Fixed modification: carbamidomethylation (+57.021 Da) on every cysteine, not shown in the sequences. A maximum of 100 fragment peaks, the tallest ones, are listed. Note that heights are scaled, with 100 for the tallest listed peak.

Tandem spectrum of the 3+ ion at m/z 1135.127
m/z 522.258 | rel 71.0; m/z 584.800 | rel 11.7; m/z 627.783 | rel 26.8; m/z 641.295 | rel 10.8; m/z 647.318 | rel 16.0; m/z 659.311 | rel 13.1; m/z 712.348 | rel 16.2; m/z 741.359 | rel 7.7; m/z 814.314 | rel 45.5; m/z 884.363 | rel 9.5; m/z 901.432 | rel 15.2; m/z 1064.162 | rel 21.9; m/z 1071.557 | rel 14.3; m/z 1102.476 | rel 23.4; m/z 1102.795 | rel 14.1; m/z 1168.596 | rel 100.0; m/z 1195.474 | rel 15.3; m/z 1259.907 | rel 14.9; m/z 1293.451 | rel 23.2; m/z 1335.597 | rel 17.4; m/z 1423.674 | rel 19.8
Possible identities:
1. CDDS[Phospho]PRTPSNTPSAEADWS[Phospho]PGLELHPDYK isolated at M+1 (tentative, 40%)
2. CDDSPRT[Phospho]PSNTPSAEADWS[Phospho]PGLELHPDYK isolated at M+1 (doubtful, 35%)
3. anything else (doubtful, 25%)
These differ only in where the modification sits.
Measured neutral mass: 3402.359 Da (M+1 peak)
Fragment ions for the first candidate: y10 = 1168.596, y4 = 522.258, b7-H3PO4 = 814.314, b11-H2O = 1293.451, y12-H3PO4 = 1423.674, y11 = 1335.597, y12-H3PO4²⁺ = 712.348, y7 = 901.432, y9 = 1071.557, y5 = 659.311, y10²⁺ = 584.800, y5-H2O = 641.295

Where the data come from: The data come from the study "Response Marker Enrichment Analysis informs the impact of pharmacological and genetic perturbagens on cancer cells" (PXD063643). Organism: Homo sapiens. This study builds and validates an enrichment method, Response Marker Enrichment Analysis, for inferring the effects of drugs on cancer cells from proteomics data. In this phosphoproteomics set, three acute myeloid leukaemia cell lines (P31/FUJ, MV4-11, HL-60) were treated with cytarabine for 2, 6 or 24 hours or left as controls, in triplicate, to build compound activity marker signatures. Protease: trypsin. Instrument | Q Exactive.